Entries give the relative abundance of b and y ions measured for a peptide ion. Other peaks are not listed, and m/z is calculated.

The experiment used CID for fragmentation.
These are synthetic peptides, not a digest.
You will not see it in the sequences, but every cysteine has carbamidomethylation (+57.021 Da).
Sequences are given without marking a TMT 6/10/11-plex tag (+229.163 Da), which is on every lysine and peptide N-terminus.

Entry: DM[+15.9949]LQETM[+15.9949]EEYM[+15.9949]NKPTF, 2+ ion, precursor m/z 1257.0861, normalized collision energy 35
(721.445,182) [y4]
(733.375,91) [b4]
(835.488,91) [y5]
(862.418,182) [b5]
(963.465,91) [b6]
(982.523,91) [y6]
(1011.474,999) [y14(2+)]
(1075.496,818) [b13(2+)]
(1110.501,182) [b7]
(1145.586,182) [y7]
(1174.547,182) [b15(2+)]
(1239.543,182) [b8]
(1368.586,91) [b9]
(1403.671,91) [y9]
(1550.707,91) [y10]
(1651.755,91) [y11]

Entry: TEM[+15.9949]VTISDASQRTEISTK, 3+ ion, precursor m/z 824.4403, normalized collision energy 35
(376.276,67) [y1]
(675.383,999) [y10(2+)]
(677.440,133) [y4]
(776.412,133) [y12(2+)]
(782.896,67) [b12(2+)]
(806.482,266) [y5]
(807.412,133) [b5]
(883.478,133) [y14(2+)]
(897.941,67) [b14(2+)]
(1122.555,200) [b8]

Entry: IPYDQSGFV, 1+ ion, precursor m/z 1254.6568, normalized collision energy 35
(537.267,20) [y5]
(603.370,60) [b3]
(652.294,20) [y6]
(718.397,899) [b4]
(815.357,10) [y7]
(846.456,170) [b5]
(912.410,999) [y8]
(933.488,140) [b6]
(990.509,150) [b7]
(1137.578,480) [b8]

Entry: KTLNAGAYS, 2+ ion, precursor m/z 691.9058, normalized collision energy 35
(269.113,20) [y2]
(458.305,260) [b4(2+)]
(493.824,210) [b5(2+)]
(522.334,799) [b6(2+)]
(557.853,939) [b7(2+)]
(587.428,70) [b1]
(639.385,999) [b8(2+)]
(801.560,50) [b3]
(915.603,60) [b4]
(986.640,30) [b5]
(1043.661,30) [b6]
(1114.698,90) [b7]

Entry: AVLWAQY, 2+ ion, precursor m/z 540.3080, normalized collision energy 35
(182.081,97) [y1]
(310.140,161) [y2]
(381.177,161) [y3]
(400.276,97) [b2]
(513.360,322) [b3]
(567.256,97) [y4]
(680.340,64) [y5]
(699.439,999) [b4]
(770.476,419) [b5]
(898.535,387) [b6]

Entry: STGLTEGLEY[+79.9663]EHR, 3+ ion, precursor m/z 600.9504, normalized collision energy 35
(175.119,90) [y1]
(221.114,160) [y3(2+)]
(312.178,170) [y2]
(317.202,10) [b1]
(342.629,30) [y4(2+)]
(407.150,370) [y5(2+)]
(418.250,10) [b2]
(441.220,210) [y3]
(463.692,559) [y6(2+)]
(475.271,150) [b3]
(492.203,809) [y7(2+)]
(556.724,370) [y8(2+)]
(588.355,559) [b4]
(663.790,30) [y10(2+)]
(684.250,719) [y4]
(689.403,360) [b5]
(813.293,739) [y5]
(813.866,749) [b12(2+)]
(818.446,460) [b6]
(875.467,999) [b7]
(926.377,90) [y6]
(983.398,370) [y7]
(988.551,160) [b8]
(1112.441,20) [y8]
(1117.594,30) [b9]

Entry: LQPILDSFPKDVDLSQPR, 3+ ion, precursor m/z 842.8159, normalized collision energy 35
(272.172,20) [y2]
(343.254,100) [b1]
(400.230,10) [y3]
(471.313,260) [b2]
(487.262,20) [y4]
(568.366,10) [b3]
(600.346,609) [y5]
(643.867,10) [y9(2+)]
(681.450,60) [b4]
(692.393,240) [y10(2+)]
(715.373,60) [y6]
(765.927,60) [y11(2+)]
(794.534,60) [b5]
(799.490,50) [b10(2+)]
(809.444,999) [y12(2+)]
(814.442,380) [y7]
(857.003,180) [b11(2+)]
(866.957,50) [y13(2+)]
(906.537,50) [b12(2+)]
(909.561,440) [b6]
(923.499,50) [y14(2+)]
(929.469,40) [y8]
(964.051,450) [b13(2+)]
(980.041,20) [y15(2+)]
(996.593,50) [b7]
(1020.593,60) [b14(2+)]
(1028.568,539) [y16(2+)]
(1064.109,50) [b15(2+)]
(1092.597,40) [y17(2+)]
(1128.138,130) [b16(2+)]
(1143.661,70) [b8]
(1176.664,80) [b17(2+)]
(1383.779,80) [y10]
(1530.848,20) [y11]
(1617.880,20) [y12]
(1732.907,10) [y13]

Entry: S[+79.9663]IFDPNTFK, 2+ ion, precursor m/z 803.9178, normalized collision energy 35
(376.276,170) [y1]
(397.169,40) [b1]
(475.761,10) [y6(2+)]
(510.253,10) [b2]
(523.344,40) [y2]
(605.837,20) [y8(2+)]
(624.392,40) [y3]
(657.321,90) [b3]
(738.435,40) [y4]
(772.348,599) [b4]
(835.488,999) [y5]
(869.401,20) [b5]
(950.514,80) [y6]
(1084.491,30) [b7]
(1097.583,80) [y7]
(1210.667,70) [y8]
(1231.560,30) [b8]

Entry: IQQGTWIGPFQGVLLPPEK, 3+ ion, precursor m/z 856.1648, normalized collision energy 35
(301.689,20) [y3(2+)]
(343.254,10) [b1]
(350.216,90) [y4(2+)]
(376.276,80) [y1]
(471.313,10) [b2]
(505.318,20) [y2]
(602.371,30) [y3]
(699.424,999) [y4]
(727.434,10) [y11(2+)]
(755.945,40) [y12(2+)]
(757.441,50) [b5]
(812.508,160) [y5]
(925.592,70) [y6]
(943.520,50) [b6]
(1024.660,10) [y7]
(1056.604,150) [b7]
(1113.625,20) [b8]
(1868.063,30) [b15]